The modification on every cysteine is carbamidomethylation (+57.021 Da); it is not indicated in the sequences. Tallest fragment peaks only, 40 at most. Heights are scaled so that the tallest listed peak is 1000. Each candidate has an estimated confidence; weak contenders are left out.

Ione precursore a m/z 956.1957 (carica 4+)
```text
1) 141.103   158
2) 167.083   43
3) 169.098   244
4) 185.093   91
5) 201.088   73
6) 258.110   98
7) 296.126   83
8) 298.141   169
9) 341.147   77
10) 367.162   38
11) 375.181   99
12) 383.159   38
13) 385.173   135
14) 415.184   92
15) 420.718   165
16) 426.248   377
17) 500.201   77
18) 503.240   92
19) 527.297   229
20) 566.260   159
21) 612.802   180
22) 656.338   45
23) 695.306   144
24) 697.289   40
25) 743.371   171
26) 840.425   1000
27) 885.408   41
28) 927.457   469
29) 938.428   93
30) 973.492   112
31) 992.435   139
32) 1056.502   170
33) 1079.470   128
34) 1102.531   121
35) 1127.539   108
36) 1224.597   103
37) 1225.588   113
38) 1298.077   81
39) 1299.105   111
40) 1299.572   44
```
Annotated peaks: 167.083 SP-H2O internal | 169.098 a2 | 185.093 SP internal | 201.088 AE internal | 298.141 b3 | 341.147 b6-NH3^2 | 385.173 PAES internal | 415.184 PSET internal | 420.718 y8^2 | 426.248 y4 | 527.297 y5 | 612.802 y12^2 | 656.338 y6 | 743.371 y7 | 840.425 y8 | 927.457 y9 | 1056.502 y10 | 1127.539 y11 | 1224.597 y12
Proposed peptide: [Acetyl]-GPTRDEPAESPSETPGPRPAGPAGDEPAESPSETPGPR (0.90)
Modifications: acetylation on the N-terminus | Formula: C159H245N47O63 | Calculated monoisotopic mass: 3820.7412 Da | Mass error: +3.3 ppm | Bond coverage: 10 of 37 | Protein match: Opioid growth factor receptor (OGFR, Q9NZT2) | Protein's organism: Homo sapiens | Residues whose order the peaks leave open: G1-T3, R4-E26, P35-R38

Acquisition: The material is from Homo sapiens. The fragmentation method was HCD.